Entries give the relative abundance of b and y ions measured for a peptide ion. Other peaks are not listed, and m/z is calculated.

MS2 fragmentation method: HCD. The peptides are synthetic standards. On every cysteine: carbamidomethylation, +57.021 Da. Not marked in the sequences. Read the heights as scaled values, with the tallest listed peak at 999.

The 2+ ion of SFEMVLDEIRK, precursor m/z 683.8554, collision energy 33
- 364.150	999 "b3"
- 773.452	978 "y6"
- 235.108	869 "b2"
- 872.520	577 "y7"
- 660.367	488 "y5"
- 1003.560	447 "y8"
- 1132.603	359 "y9"
- 545.341	297 "y4"
- 495.191	274 "b4"
- 416.298	201 "y3"
- 566.805	138 "y9 2+"
- 502.284	87 "y8 2+"
- 303.214	78 "y2"
- 594.259	78 "b5"
- 147.113	64 "y1"
- 436.764	56 "y7 2+"
- 707.343	46 "b6"
- 640.339	44 "y10 2+"
- 1220.598	13 "b10"
- 330.687	3 "y5 2+"

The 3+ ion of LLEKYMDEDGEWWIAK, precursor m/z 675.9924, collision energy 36
- 218.150	999 "y2"
- 331.234	656 "y3"
- 517.313	589 "y4"
- 703.393	567 "y5"
- 147.113	476 "y1"
- 227.175	402 "b2"
- 889.457	353 "y7"
- 1004.484	200 "y8"
- 647.376	162 "b5"
- 1248.553	140 "y10"
- 1133.526	99 "y9"
- 893.444	97 "b7"
- 832.435	90 "y6"
- 1379.594	86 "y11"
- 356.218	84 "b3"
- 1542.657	38 "y12"
- 1323.577	37 "b11"
- 484.313	35 "b4"
- 778.417	31 "b6"

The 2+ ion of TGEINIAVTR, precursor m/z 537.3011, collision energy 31
- 673.399	999 "y6"
- 446.272	715 "y4"
- 288.119	612 "b3"
- 786.483	504 "y7"
- 559.356	297 "y5"
- 159.076	295 "b2"
- 375.235	155 "y3"
- 915.526	135 "y8"
- 276.167	117 "y2"
- 972.547	99 "y9"
- 401.203	71 "b4"
- 175.119	56 "y1"
- 515.246	55 "b5"
- 628.330	38 "b6"
- 393.745	14 "y7 2+"
- 798.436	5 "b8"
- 699.367	4 "b7"

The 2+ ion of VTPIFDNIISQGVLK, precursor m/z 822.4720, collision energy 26
- 722.414	999 "y13 2+"
- 1233.684	133 "y11"
- 772.938	65 "y14 2+"
- 1443.821	65 "y13"
- 744.461	64 "y7"
- 1086.615	58 "y10"
- 631.377	56 "y6"
- 971.588	41 "y9"
- 201.123	41 "b2"
- 260.197	26 "y2"
- 147.113	24 "y1"
- 857.545	22 "y8"
- 416.287	21 "y4"
- 617.346	17 "y11 2+"
- 900.483	15 "b8"
- 1346.768	14 "y12"
- 558.329	12 "b5"
- 411.260	11 "b4"
- 544.345	10 "y5"
- 673.356	10 "b6"

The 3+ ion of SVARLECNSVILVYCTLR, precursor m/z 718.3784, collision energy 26
- 712.345	999 "y5"
- 924.497	599 "y7"
- 811.413	568 "y6"
- 1037.581	516 "y8"
- 1116.547	384 "b10"
- 509.243	272 "b9 2+"
- 615.319	235 "b11 2+"
- 1229.631	195 "b11"
- 558.777	157 "b10 2+"
- 175.119	155 "y1"
- 549.281	140 "y4"
- 1017.478	140 "b9"
- 671.861	106 "b12 2+"
- 462.752	50 "y7 2+"
- 389.251	45 "y3"
- 930.446	42 "b8"
- 465.727	36 "b8 2+"
- 187.108	35 "b2"

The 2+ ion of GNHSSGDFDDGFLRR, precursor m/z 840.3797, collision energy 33
- 648.394	999 "y5"
- 175.119	941 "y1"
- 309.131	511 "b3"
- 763.421	403 "y6"
- 655.243	358 "b7"
- 1032.365	355 "b10"
- 396.163	315 "b4"
- 917.338	251 "b9"
- 754.847	203 "y13 2+"
- 1025.516	164 "y8"
- 513.262	115 "y8 2+"
- 483.195	84 "b5"
- 686.318	71 "y12 2+"
- 1505.640	70 "b14"
- 642.802	44 "y11 2+"
- 540.216	38 "b6"
- 1371.629	37 "y12"
- 444.304	31 "y3"
- 599.286	30 "y10 2+"
- 172.072	29 "b2"
- 331.220	25 "y2"

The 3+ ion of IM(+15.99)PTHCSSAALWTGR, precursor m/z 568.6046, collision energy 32
- 722.344	999 "y13 2+"
- 519.267	938 "y4"
- 623.293	789 "y11 2+"
- 703.389	581 "y6"
- 632.352	574 "y5"
- 1108.520	501 "y10"
- 948.490	466 "y9"
- 261.127	395 "b2"
- 861.458	310 "y8"
- 333.188	298 "y3"
- 774.426	294 "y7"
- 175.119	265 "y1"
- 1072.455	184 "b10"
- 673.817	151 "y12 2+"
- 232.140	84 "y2"
- 465.694	56 "b8 2+"

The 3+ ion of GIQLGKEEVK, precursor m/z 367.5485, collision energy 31
- 689.383	999 "y6"
- 147.113	962 "y1"
- 246.181	831 "y2"
- 504.266	424 "y4"
- 171.113	392 "b2"
- 345.195	354 "y6 2+"
- 401.737	212 "y7 2+"
- 299.171	182 "b3"
- 802.467	129 "y7"
- 375.224	127 "y3"
- 632.361	111 "y5"
- 316.684	22 "y5 2+"
- 465.766	21 "y8 2+"

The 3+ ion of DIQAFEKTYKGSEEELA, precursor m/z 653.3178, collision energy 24
- 878.407	999 "b15 2+"
- 203.139	206 "y2"
- 813.886	172 "b14 2+"
- 357.177	118 "b3"
- 428.214	112 "b4"
- 229.118	95 "b2"
- 934.949	73 "b16 2+"
- 575.282	51 "b5"
- 865.418	48 "y15 2+"
- 704.325	46 "b6"
- 749.365	37 "b13 2+"
- 1096.531	36 "b9"
- 641.327	30 "b11 2+"